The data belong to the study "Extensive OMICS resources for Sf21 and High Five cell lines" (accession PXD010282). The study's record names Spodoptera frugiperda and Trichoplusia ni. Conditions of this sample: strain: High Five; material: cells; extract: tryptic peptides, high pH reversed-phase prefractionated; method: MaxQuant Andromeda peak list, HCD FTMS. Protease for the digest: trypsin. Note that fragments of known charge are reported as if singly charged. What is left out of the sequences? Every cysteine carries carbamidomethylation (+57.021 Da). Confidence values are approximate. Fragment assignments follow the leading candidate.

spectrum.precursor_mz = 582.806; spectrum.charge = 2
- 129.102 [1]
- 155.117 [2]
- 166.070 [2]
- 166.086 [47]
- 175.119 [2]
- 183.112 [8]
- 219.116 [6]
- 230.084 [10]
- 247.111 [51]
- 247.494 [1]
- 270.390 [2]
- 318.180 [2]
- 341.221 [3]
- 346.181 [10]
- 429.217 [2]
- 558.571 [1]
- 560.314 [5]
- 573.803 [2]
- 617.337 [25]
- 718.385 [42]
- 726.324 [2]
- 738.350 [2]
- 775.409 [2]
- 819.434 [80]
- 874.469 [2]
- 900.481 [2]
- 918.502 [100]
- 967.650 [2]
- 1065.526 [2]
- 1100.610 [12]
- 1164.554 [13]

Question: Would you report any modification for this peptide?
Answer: Yes, it carries oxidation on M2.

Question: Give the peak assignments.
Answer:
ion	m/z
y1	175.119
b2-CH4SO	183.112
a2	219.116
b2	247.111
b3	346.181
b4-H2O	429.217
y5	560.314
precursor-H2O++	573.803
y6	617.337
y7	718.385
y8	819.434
y9	918.502

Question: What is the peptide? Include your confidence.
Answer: VM[Oxidation]VTTGGTNLR
P(correct): 0.99